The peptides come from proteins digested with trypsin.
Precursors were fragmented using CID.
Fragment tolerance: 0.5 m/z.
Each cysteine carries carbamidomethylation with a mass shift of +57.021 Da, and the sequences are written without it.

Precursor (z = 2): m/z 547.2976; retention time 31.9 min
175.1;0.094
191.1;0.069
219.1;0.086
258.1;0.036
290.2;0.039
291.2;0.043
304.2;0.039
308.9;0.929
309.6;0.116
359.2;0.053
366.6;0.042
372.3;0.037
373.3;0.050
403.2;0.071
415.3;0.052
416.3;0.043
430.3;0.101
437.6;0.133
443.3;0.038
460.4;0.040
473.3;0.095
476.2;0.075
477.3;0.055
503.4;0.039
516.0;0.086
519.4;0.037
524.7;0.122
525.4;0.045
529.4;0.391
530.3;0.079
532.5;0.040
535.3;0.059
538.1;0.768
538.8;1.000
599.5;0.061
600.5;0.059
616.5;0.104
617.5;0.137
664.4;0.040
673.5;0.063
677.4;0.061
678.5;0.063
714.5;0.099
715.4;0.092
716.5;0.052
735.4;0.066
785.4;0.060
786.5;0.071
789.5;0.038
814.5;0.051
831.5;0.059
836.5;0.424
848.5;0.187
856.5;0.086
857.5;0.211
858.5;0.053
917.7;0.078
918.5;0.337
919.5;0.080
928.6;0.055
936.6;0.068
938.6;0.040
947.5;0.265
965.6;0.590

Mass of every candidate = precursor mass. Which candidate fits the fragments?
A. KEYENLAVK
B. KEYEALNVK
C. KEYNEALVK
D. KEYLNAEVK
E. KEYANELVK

The answer is C, KEYNEALVK.

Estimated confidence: firm
Assigned peaks:
b3-H2O+: 403.2
y4+: 430.3
b4+: 535.3
precursor-H2O++: 538.1
b5+: 664.4
y6+: 673.5
b6+: 735.4
b7-NH3+: 831.5
y7+: 836.5
b7+: 848.5
b8+: 947.5
y8+: 965.6